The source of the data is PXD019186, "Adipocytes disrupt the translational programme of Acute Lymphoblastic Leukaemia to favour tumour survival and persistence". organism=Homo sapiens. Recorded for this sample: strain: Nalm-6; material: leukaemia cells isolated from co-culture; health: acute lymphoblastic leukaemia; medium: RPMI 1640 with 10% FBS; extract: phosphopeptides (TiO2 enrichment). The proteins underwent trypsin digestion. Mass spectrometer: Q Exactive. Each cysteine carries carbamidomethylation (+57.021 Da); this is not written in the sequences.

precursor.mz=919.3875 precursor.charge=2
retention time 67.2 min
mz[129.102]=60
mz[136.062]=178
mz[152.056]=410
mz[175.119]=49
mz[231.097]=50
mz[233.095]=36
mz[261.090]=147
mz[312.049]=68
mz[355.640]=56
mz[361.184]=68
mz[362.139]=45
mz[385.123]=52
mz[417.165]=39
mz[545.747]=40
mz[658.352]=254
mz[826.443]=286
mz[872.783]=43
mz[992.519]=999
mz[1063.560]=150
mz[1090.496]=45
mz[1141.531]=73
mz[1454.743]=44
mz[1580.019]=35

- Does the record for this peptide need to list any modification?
  Yes, list phosphorylation on S9.

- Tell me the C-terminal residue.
  Arginine (R).

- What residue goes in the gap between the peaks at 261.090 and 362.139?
  Peak-to-peak difference 101.049; matches threonine (T), residue mass 101.048.

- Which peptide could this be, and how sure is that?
  1) METEADAPS(+79.97)PAPSLGER, very strong, 99%

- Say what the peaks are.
  175.12 y1, 361.18 y3, 658.35 y6, 826.44 y8, 1090.50 y10, 545.75 y10²⁺, 261.09 b2, 362.14 b3, 992.52 y10-H3PO4, 1063.56 y11-H3PO4, 233.10 a2, 231.10 internal ET, 417.17 internal TEAD